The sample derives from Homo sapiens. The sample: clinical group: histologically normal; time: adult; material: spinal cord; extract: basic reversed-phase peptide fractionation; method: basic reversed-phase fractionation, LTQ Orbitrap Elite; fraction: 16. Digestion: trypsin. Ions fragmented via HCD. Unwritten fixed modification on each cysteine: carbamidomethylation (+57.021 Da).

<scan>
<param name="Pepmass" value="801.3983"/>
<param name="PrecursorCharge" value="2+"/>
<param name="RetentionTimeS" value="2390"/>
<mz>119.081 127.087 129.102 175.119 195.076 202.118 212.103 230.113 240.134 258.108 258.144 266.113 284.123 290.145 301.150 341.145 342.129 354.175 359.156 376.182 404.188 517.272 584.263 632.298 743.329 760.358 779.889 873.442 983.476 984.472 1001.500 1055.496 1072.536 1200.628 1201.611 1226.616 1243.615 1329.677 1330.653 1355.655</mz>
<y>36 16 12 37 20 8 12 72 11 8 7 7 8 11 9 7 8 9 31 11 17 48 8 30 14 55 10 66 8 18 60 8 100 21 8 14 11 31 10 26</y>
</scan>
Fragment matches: 175.119 [y1 +R], 290.145 [y2 +D], 404.188 [y3 +N], 517.272 [y4 +L], 632.298 [y5 +D], 760.358 [y6 +Q], 873.442 [y7 +L], 1001.500 [y8 +Q], 1072.536 [y9 +A], 230.113 [b2 +TQ], 359.156 [b3 +E], 743.329 [y6-NH3], 984.472 [y8-NH3], 1226.616 [y10-NH3], 1355.655 [y11-NH3], 212.103 [b2-H2O], 341.145 [b3-H2O], 342.129 [b3-NH3], 584.263 [b5-NH3], 202.118 [a2], 258.108 [internal QE], 301.150 [internal EK(carb)]
Likeliest peptide: TQEK(carb)AQLQDLNDR
Match confidence: 90%
Close rivals: (carb)-TQEKAQLQDLNDR, probability 10%
The site of the modification is ambiguous.
Elemental formula: C64H108N22O26 | Theoretical neutral mass: 1600.7805 Da | Explained intensity: 73% | Precursor neutral mass: 1600.782 Da | Order taken from the database: T1-Q2